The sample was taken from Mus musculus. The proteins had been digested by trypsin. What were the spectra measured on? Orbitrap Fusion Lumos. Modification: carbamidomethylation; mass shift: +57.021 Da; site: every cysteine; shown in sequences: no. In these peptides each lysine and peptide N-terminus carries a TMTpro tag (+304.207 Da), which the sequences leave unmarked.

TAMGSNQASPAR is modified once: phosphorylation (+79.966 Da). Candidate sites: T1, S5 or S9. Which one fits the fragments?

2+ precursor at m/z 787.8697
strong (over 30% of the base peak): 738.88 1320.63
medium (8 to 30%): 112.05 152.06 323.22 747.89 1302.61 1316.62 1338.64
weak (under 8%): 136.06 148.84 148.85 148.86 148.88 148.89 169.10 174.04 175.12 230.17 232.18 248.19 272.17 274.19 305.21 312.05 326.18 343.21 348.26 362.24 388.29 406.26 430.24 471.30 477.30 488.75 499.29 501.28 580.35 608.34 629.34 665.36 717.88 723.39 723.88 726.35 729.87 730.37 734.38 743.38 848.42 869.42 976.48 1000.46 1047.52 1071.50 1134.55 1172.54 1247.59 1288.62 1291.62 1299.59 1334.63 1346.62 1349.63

The evidence from b1 at 406.26, b2 at 477.30 and b3 at 608.34 fits S5 and not T1. Ion evidence (y4 at 430.24, y5 at 501.28 and y7 at 743.38) fits S5, not S9. The answer is S5, corresponding to TAMGS(ph)NQASPAR.

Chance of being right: 0.99
Interpreted peaks:
738.88 precursor-H3PO4^2
175.12 y1
1071.50 y11-H3PO4
343.21 y3
326.18 y3-NH3
406.26 b1
743.38 y7
608.34 b3
1000.46 y10-H3PO4
430.24 y4
305.21 cleaved tag
477.30 b2
1047.52 b8-H3PO4
869.42 y9-H3PO4
501.28 y5
1134.55 b9-H3PO4
726.35 y7-NH3
848.42 b6-H3PO4
976.48 b7-H3PO4
580.35 a3
734.38 b5-H3PO4
665.36 b4
629.34 y6